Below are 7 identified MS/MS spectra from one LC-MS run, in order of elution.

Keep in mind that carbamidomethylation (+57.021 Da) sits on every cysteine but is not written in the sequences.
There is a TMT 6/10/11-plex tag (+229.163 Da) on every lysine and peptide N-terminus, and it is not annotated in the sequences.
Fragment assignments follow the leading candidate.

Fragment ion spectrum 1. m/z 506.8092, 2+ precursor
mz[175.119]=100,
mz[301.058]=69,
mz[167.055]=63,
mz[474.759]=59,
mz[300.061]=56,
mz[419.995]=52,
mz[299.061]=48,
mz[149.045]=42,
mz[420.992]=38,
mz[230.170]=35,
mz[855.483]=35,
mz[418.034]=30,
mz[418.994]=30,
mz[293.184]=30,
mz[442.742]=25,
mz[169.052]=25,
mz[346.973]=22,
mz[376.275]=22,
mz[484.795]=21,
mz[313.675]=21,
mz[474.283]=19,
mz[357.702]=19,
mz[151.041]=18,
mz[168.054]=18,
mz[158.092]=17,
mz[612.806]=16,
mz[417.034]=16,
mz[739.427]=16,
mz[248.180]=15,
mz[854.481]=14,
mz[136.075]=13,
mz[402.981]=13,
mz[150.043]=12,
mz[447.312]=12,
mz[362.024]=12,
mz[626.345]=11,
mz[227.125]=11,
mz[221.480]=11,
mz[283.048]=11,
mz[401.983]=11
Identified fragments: y1 175.12, b4 626.35, b4++ 313.68, b5 739.43, y1-NH3 158.09, intact tag 230.17
Peptide call: TGHTIVR
Confidence in the match: 0.90
Mass error: +1.0 ppm | Matched intensity: 18% | Precursor neutral mass: 1011.604 Da

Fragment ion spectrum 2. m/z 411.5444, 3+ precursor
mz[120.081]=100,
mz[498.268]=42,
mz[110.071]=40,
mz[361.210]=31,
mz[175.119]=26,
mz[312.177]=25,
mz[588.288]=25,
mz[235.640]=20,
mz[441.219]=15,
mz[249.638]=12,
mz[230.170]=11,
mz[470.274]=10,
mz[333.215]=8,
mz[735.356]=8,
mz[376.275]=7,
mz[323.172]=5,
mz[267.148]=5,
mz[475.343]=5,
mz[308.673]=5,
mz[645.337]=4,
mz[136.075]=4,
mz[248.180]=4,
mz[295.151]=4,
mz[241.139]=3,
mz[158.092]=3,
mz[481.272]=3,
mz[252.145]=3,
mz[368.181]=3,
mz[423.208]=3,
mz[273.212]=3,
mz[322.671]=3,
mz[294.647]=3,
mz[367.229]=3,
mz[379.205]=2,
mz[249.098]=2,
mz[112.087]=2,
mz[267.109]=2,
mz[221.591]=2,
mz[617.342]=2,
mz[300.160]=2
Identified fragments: y1 175.12, y2 312.18, y3 441.22, y4 588.29, y4++ 294.65, y5 735.36, y5++ 368.18, b1 361.21, b2 498.27, b2++ 249.64, b3 645.34, b3++ 323.17, y1-NH3 158.09, y2-NH3 295.15, y3-H2O 423.21, a1 333.22, a2 470.27, a3 617.34, EH-H2O internal 249.10, EH internal 267.11, Imm-H 110.07, Imm-R-NH3 112.09, Imm-F 120.08, intact tag 230.17
Peptide call: MHFFEHR
Confidence in the match: 0.99
Mass error: -0.8 ppm | Matched intensity: 84% | Precursor neutral mass: 1231.611 Da

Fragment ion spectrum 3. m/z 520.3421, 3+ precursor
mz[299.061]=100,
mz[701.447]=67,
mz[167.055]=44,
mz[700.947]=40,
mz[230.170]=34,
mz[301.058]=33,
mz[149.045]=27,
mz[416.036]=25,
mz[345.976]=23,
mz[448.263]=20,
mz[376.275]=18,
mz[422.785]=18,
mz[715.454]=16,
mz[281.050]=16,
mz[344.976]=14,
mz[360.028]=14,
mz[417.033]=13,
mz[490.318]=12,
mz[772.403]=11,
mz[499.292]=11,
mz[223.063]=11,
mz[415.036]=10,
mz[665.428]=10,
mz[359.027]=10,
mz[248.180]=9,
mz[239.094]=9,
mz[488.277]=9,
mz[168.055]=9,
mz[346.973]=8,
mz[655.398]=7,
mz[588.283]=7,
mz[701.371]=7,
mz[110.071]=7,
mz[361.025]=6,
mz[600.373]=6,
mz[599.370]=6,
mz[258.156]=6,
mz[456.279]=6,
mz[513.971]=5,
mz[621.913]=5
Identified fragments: y1 376.28, y4 715.45, y7++ 621.91, b4++ 422.79, intact tag 230.17
Peptide call: SLGKPLEK
Confidence in the match: 0.90
Mass error: -1.1 ppm | Matched intensity: 13% | Precursor neutral mass: 1558.004 Da

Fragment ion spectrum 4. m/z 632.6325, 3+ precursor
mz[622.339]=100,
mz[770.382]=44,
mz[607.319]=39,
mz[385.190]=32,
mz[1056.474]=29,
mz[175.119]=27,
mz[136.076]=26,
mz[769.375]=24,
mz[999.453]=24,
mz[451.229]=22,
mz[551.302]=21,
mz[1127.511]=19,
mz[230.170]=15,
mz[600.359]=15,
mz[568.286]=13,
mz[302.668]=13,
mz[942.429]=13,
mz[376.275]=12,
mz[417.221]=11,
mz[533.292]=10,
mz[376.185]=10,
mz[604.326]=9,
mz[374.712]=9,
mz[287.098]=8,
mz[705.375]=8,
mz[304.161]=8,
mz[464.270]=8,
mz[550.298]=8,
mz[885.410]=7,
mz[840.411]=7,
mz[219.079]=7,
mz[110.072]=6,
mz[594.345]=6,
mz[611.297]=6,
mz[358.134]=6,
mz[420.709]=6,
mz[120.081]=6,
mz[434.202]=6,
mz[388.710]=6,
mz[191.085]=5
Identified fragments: y1 175.12, y2 304.16, y3 451.23, y4 550.30, y5 607.32, y6 770.38, y7 885.41, y8 942.43, y9 999.45, y10 1056.47, y11 1127.51, b2 464.27, b3 551.30, b4 622.34, b5 769.38, b6 840.41, y3-NH3 434.20, b3-H2O 533.29, b4-H2O 604.33, b5-CH4SO 705.38, a4 594.35, precursor-CH4SO+++ 611.30, AM(+15.99)-CO internal 191.09, AM(+15.99) internal 219.08, GGGD internal 287.10, VFE internal 376.19, Imm-F 120.08, Imm-Y 136.08, intact tag 230.17
Peptide call: YASAM(+15.99)AGGGDYGVFER
Confidence in the match: 0.99
Mass error: +1.8 ppm | Matched intensity: 80% | Precursor neutral mass: 1894.876 Da

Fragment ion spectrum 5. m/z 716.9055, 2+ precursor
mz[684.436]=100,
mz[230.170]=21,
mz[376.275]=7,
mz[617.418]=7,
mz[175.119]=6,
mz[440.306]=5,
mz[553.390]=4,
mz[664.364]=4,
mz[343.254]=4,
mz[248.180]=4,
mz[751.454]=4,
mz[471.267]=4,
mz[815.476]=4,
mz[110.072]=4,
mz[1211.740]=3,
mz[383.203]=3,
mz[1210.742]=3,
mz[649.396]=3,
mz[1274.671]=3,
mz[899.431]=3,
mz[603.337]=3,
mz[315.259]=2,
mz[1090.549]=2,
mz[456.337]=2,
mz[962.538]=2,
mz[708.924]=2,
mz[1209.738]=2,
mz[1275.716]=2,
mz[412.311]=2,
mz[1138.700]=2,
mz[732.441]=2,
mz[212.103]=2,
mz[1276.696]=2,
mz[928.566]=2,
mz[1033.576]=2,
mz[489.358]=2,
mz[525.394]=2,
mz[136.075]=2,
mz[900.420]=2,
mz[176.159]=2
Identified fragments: y1 175.12, y4 471.27, y9 1090.55, b1 343.25, b2 456.34, b6 962.54, b7 1033.58, y3-NH3 383.20, a1 315.26, intact tag 230.17
Peptide call: ILTFEEAPQR
Confidence in the match: 0.90
Mass error: +2.8 ppm | Matched intensity: 21% | Precursor neutral mass: 1431.796 Da

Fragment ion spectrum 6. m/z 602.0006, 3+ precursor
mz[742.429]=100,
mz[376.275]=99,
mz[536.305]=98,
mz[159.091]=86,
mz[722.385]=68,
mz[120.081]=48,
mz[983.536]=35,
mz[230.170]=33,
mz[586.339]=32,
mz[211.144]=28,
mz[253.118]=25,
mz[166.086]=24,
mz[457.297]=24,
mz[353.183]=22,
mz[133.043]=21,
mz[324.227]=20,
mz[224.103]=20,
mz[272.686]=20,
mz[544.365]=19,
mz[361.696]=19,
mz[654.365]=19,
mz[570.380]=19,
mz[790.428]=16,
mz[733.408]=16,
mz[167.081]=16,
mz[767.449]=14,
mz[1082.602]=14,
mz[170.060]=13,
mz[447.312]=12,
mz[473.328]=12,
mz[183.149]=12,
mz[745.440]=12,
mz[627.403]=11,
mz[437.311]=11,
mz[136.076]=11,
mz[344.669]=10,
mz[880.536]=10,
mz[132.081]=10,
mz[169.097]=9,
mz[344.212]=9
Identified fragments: y1 376.28, y2 536.31, y3 722.39, y3++ 361.70, b1 344.21, b2 457.30, b3 570.38, b4 627.40, b5 742.43, b8 983.54, b9 1082.60, y3-NH3++ 353.18, Imm-C(cam) 133.04, Imm-W 159.09, intact tag 230.17
Peptide call: NILGDPSGVWCK
Confidence in the match: 0.99
Mass error: +2.5 ppm | Matched intensity: 60% | Precursor neutral mass: 1802.980 Da

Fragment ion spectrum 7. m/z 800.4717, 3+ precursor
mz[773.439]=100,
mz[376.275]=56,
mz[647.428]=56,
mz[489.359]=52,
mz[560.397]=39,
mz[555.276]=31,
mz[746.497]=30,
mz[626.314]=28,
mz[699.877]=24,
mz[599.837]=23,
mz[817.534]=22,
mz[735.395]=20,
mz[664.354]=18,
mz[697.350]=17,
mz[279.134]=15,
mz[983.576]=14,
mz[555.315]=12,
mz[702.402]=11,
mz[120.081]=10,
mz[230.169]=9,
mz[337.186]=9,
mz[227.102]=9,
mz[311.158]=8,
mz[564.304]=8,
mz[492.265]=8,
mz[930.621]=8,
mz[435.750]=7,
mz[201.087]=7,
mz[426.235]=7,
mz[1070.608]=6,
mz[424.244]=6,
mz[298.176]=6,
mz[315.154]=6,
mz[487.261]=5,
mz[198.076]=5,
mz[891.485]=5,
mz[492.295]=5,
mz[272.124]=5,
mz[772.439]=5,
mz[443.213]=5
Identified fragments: y1 376.28, y2 489.36, y3 560.40, y4 647.43, y5 746.50, y6 817.53, y7 930.62, b2 492.27, b4 702.40, b5 773.44, b7 983.58, b8 1070.61, AE internal 201.09, AEA internal 272.12, PLS internal 298.18, PLSGA internal 426.24, PLSGAE internal 555.28, Imm-F 120.08, intact tag 230.17
Peptide call: FDPLAPLSGAEAALAVSALK
Confidence in the match: 0.99
Mass error: +2.3 ppm | Matched intensity: 67% | Precursor neutral mass: 2398.393 Da

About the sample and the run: Sample from Oceanidesulfovibrio marinus. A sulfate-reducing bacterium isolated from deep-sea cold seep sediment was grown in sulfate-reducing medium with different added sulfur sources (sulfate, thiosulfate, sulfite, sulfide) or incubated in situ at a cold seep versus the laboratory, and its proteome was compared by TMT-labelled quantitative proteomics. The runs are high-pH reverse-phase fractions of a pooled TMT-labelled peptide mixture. Recorded for this sample: run type: fraction series; strain: CS1; material: cells. The proteins were cleaved with trypsin. MS/MS on Q Exactive Plus, fragmentation by HCD.